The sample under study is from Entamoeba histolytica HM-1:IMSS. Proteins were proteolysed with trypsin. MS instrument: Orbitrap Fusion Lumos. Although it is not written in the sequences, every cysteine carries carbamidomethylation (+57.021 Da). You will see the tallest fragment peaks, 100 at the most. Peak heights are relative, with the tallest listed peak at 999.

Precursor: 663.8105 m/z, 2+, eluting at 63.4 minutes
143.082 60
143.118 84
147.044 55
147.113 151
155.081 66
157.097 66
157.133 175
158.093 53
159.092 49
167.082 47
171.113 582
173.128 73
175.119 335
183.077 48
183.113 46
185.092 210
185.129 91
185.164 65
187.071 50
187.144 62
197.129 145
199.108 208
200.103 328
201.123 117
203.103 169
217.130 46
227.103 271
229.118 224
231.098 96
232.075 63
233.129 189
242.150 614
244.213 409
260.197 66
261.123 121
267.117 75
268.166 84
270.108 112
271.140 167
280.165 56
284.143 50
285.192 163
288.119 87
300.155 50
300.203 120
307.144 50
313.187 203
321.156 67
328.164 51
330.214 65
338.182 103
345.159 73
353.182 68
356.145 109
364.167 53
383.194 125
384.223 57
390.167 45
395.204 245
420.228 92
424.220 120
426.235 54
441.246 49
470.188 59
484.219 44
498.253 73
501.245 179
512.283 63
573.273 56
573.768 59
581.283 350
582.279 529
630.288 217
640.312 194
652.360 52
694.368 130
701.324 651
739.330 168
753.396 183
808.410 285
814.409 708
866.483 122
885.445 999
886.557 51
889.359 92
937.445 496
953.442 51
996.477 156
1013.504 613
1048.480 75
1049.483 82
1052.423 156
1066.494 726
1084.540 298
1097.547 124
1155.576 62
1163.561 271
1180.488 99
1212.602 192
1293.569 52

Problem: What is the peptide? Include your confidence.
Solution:
1. YPEENLWGYR | 0.99

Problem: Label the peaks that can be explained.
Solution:
| m/z | ion |
|---|---|
| 1066.494 | y8 |
| 582.279 | y9 2+ |
| 937.445 | y7 |
| 581.283 | y4 |
| 175.119 | y1 |
| 808.410 | y6 |
| 395.204 | y3 |
| 233.129 | a2 |
| 694.368 | y5 |
| 261.123 | b2 |
| 356.145 | internal PEE |
| 338.182 | y2 |
| 1049.483 | y8-H2O M+1 |
| 1048.480 | y8-H2O |
| 321.156 | y2-NH3 |
| 470.188 | internal PEEN |
| 573.768 | y9-NH3 2+ |
| 573.273 | y9-H2O 2+ |
| 158.093 | y1-NH3 |
| 159.092 | immonium W |
| 390.167 | b3 |
Another precursor seems to contribute: LGAAQALAEYYR, charge 2, m/z 663.35; its peaks: b2 171.113, b3 242.150, b4 313.187, b5 441.246, y3 501.245, b6 512.283, y4 630.288, y5 701.324, y6 814.409, y7 885.445, y8 1013.504, y9 1084.540, y10 1155.576, y11 1212.602